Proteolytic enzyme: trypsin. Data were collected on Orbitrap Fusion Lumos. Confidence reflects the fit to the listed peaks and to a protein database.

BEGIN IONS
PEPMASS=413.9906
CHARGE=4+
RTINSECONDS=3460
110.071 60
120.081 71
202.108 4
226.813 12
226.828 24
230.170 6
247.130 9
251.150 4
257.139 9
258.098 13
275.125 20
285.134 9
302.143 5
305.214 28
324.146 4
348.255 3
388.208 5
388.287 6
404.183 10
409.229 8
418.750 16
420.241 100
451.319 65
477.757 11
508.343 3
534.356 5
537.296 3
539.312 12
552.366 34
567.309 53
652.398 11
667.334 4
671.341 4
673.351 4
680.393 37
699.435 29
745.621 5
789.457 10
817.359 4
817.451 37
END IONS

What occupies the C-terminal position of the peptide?
Lysine (K).

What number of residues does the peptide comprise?
The peptide has 8 residues.

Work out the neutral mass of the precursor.
Take the m/z, subtract 1.00728, multiply what remains by 4, and you get 1651.933 Da.

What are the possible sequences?
(tmtpro)-DFIHHFTK(tmtpro)
Posterior probability: 99%

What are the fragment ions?
H immonium	110.071
F immonium	120.081
int. HH-CO	247.130
int. IH	251.150
int. HF-CO	257.139
int. HH	275.125
int. HF	285.134
intact tag	305.214
int. IHH	388.208
b4^2	409.229
y4^2	418.750
b1	420.241
y1	451.319
b5^2	477.757
y2-H2O	534.356
a2	539.312
y2	552.366
b2	567.309
a3	652.398
b3	680.393
y3	699.435
a4	789.457
b4	817.451

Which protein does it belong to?
Succinate-semialdehyde dehydrogenase (NADP+) (gabD, Q6MLS9), residues 279 to 286.

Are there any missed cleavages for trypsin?
None were missed.

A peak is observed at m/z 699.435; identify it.
That peak, m/z 699.435, is y3: the last 3 residues (FTK), charge 1+.